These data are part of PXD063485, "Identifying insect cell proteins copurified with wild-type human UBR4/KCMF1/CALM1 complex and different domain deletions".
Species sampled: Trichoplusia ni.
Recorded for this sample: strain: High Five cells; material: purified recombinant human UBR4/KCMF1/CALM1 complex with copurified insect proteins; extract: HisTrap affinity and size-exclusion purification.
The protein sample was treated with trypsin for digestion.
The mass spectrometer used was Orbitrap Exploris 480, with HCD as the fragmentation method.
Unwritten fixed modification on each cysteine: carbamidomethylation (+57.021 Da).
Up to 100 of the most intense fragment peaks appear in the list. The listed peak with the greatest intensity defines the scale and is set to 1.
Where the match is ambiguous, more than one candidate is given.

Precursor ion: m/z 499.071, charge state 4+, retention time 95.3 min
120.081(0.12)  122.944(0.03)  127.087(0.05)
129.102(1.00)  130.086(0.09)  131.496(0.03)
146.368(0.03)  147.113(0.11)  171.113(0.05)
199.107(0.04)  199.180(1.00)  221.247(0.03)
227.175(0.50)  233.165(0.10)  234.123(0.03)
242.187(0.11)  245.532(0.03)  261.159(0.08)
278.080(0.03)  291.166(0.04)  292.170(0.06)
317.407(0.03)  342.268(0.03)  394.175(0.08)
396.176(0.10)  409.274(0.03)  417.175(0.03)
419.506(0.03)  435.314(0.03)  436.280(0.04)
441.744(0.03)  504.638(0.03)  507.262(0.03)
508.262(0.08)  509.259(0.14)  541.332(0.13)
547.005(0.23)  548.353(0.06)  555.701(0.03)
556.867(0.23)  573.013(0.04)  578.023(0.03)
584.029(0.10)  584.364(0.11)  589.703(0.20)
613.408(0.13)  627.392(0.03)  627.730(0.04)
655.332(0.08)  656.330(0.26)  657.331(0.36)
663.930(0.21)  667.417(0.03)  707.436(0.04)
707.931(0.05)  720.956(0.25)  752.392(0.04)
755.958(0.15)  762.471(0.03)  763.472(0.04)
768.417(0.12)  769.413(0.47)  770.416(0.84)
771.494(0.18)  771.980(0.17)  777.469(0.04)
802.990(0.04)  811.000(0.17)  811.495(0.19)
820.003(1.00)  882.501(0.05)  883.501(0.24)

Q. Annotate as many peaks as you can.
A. 147.113 = y1, 556.867 = y9++, 613.408 = y10++, 409.274 = y10+++, 663.930 = y11++, 720.956 = y12++, 820.003 = y14++, 547.005 = y14+++, 589.703 = y15+++, 627.392 = y16+++, 227.175 = b2, 667.417 = b6, 811.000 = b14++, 129.102 = y1-H2O, 130.086 = y1-NH3, 242.187 = y2-H2O, 548.353 = y9-NH3++, 762.471 = y13-H2O++, 811.495 = y14-NH3++, 199.180 = a2, 171.113 = internal PT-CO, 199.107 = internal PT, 627.730 = y16+++ iso1

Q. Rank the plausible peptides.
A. ILKPTNTLLNRLSRLLK - 0.99

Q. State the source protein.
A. CCR4-NOT transcription complex subunit 1 (LOC113504324, A0A7E5WNX7), residues 109 to 125.

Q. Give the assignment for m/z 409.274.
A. m/z 409.274 corresponds to y10+++, i.e. the last 10 residues (LLNRLSRLLK), charge 3+.

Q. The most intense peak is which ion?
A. m/z: 199.180 | Ion: a2 | Description: the first 2 residues (IL), charge 1+, minus CO

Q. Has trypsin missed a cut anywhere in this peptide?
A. 2 altogether: after R11 and R14.